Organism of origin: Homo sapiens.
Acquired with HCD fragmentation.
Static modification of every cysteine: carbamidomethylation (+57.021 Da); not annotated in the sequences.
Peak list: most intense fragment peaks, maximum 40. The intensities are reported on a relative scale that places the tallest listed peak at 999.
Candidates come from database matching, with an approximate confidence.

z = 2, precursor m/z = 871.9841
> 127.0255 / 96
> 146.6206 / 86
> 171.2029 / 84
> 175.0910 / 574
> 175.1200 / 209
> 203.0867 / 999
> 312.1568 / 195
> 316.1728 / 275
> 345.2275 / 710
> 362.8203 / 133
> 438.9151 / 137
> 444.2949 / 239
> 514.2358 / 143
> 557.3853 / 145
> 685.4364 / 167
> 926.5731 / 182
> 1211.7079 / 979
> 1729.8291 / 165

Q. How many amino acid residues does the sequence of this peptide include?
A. 16 residues long.

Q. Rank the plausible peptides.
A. MALTDPSTQLQLVGIR
Estimated confidence: near certain

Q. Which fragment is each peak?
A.
mz,ion
175.1200,y1
345.2275,y3
444.2949,y4
557.3853,y5
685.4364,y6
926.5731,y8
1211.7079,y11
203.0867,b2
316.1728,b3
514.2358,b5-18
175.0910,a2

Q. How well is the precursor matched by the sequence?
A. Taking 871.9771 as the calculated m/z, the error equals +8.0 ppm.

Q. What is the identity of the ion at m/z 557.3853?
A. The ion y5 accounts for m/z 557.3853: the last 5 residues (LVGIR), charge 1+.

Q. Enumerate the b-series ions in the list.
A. b2 and b3.

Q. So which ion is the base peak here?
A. You are looking at b2 at m/z 203.0867, which corresponds to the first 2 residues (MA), charge 1+.